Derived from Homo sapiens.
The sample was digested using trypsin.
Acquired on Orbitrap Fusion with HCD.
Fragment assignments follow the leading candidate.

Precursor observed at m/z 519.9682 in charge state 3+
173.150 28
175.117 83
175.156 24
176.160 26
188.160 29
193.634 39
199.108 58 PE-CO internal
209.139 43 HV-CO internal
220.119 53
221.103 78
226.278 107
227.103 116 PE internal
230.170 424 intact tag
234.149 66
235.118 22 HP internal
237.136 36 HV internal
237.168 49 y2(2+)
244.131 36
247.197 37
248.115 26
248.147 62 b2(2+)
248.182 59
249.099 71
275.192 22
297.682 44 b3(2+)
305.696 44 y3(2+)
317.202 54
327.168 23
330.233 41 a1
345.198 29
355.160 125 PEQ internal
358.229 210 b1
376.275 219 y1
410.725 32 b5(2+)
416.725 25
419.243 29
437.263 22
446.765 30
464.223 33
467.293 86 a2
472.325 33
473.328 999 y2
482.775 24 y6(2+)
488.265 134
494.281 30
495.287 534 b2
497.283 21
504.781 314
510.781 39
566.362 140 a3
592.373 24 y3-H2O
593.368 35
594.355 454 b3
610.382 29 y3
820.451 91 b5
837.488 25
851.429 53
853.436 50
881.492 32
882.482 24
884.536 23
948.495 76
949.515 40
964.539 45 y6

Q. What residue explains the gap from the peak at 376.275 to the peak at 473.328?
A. The step is 97.053; proline (P) has residue mass 97.053 and matches it.

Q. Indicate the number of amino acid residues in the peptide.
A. The peptide is 9 residues long.

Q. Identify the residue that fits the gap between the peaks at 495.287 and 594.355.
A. A difference of 99.068 is observed; it matches valine (V), residue mass 99.068.

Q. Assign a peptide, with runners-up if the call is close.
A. (tmt)-QHVPEQHPK(tmt) (almost certain)